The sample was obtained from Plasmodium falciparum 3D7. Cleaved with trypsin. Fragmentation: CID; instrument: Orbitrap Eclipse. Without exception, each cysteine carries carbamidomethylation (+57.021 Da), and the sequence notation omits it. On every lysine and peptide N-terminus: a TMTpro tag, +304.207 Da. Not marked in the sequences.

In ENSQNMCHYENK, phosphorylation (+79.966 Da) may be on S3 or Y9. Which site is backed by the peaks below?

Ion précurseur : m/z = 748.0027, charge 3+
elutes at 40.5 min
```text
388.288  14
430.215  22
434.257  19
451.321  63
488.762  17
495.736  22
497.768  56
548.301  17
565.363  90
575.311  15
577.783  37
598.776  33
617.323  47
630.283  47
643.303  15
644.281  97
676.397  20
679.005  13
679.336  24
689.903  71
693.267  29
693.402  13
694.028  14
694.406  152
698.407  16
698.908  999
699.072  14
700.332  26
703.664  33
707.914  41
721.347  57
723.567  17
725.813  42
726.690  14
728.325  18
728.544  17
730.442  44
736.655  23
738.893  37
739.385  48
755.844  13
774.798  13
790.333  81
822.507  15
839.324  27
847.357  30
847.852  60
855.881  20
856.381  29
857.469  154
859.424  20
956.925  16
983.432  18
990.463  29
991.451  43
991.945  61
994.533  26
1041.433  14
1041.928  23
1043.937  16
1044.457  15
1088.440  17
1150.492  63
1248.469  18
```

The position is S3, as in ENS(ph)QNMCHYENK. Placement on S3 fits y5^2 at 497.768, y6^2 at 577.783 and y4 at 857.469; placement on Y9 does not.

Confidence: 99%
Ion assignments:
434.257,b1
451.321,y1
488.762,y5-18^2
497.768,y5^2
548.301,b2
565.363,y2
577.783,y6^2
617.323,b3-98
643.303,y7^2
644.281,b8-98^2
676.397,y3-18
693.267,b8^2
694.406,y3
700.332,y8^2
725.813,b9-98^2
755.844,y9-17^2
774.798,b9^2
790.333,b10-98^2
839.324,b10^2
847.357,b11-98^2
847.852,y10^2
855.881,y11-98^2
856.381,y11-98^2 iso1
857.469,y4
859.424,b5-98
990.463,b6-98
994.533,y5
1088.440,b6
1150.492,b7-98
1248.469,b7